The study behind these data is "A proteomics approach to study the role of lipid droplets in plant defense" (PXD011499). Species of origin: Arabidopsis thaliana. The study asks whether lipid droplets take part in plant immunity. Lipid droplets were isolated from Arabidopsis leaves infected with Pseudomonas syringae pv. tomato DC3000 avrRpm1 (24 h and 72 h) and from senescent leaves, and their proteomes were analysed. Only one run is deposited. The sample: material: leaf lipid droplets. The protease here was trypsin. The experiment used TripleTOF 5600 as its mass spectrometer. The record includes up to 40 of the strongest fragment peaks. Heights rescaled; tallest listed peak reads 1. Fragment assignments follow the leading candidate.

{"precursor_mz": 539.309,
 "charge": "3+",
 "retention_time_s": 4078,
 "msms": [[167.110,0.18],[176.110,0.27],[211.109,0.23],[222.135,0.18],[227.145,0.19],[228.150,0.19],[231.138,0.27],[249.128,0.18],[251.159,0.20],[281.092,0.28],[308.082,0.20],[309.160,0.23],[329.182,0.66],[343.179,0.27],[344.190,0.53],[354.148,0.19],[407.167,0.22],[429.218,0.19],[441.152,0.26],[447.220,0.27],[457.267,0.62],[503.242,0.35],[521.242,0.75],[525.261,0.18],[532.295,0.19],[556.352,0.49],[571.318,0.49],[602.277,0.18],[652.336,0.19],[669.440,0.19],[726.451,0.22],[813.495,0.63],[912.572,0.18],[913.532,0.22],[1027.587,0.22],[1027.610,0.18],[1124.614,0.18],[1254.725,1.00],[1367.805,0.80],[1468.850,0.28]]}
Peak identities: y(5) at 556.352; y(6) at 669.440; y(7) at 726.451; y(8) at 813.495; y(9) at 912.572; y(10) at 1027.587; y(11)^2 at 571.318; y(12) at 1254.725; y(13) at 1367.805; y(14) at 1468.850; b(2) at 249.128; y(11)-NH3 at 1124.614; b(3)-H2O at 344.190
Candidate: FTILNDVSGIVKPGR, probability 0.99
Modifications: none | Explained intensity: 42%